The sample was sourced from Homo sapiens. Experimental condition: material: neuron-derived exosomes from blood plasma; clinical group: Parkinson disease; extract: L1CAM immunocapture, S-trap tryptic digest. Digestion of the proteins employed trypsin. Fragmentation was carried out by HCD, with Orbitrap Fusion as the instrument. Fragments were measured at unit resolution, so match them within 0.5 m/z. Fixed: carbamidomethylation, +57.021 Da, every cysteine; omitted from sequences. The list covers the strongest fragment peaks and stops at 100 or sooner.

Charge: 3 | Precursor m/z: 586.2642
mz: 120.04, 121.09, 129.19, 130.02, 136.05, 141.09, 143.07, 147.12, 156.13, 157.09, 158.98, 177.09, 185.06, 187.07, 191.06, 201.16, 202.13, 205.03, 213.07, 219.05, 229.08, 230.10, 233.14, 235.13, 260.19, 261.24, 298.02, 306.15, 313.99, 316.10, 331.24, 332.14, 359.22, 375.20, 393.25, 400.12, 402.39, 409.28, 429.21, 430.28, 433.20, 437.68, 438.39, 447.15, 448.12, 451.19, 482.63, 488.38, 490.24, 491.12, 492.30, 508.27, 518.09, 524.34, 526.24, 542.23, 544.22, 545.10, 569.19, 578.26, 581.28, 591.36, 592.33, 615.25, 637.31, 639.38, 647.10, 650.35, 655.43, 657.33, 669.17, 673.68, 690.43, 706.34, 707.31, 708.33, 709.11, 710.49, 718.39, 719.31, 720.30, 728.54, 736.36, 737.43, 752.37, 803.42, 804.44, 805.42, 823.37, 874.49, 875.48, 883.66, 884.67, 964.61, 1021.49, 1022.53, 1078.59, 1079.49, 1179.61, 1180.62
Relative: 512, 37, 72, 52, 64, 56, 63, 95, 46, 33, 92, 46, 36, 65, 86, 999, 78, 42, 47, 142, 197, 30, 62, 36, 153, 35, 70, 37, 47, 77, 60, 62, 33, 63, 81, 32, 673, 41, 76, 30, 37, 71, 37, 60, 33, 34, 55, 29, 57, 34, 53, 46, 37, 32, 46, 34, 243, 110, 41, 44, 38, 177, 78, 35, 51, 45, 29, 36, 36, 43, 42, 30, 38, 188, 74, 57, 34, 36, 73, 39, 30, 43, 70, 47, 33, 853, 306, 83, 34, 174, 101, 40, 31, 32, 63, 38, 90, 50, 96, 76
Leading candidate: DISMMTGFAPDTDDLK
Match confidence: 0.99
Mods: none; Molecular formula: C74H117N17O28S2; Monoisotopic mass: 1755.7695 Da; Bond coverage: 14 of 15; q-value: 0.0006; Protein match: Complement C3 (C3, P01024); Taxon: Homo sapiens; Precursor neutral mass: 1755.771 Da; Specificity: one end was not made by the enzyme; Order not shown by the fragments: D1-I2
Ion assignments: 120.04 -> immonium F, 147.12 -> y1, 201.16 -> a2, 229.08 -> b2, 260.19 -> y2, 316.10 -> b3, 375.20 -> y3, 402.39 -> y7^2, 447.15 -> b4, 490.24 -> y4, 578.26 -> b5, 591.36 -> y5, 592.33 -> y5 isotope, 706.34 -> y6, 707.31 -> y6 isotope, 736.36 -> b7, 803.42 -> y7, 804.44 -> y7 isotope, 874.49 -> y8, 875.48 -> y8 isotope, 1021.49 -> y9, 1022.53 -> y9 isotope, 1078.59 -> y10, 1079.49 -> y10 isotope, 1179.61 -> y11, 1180.62 -> y11 isotope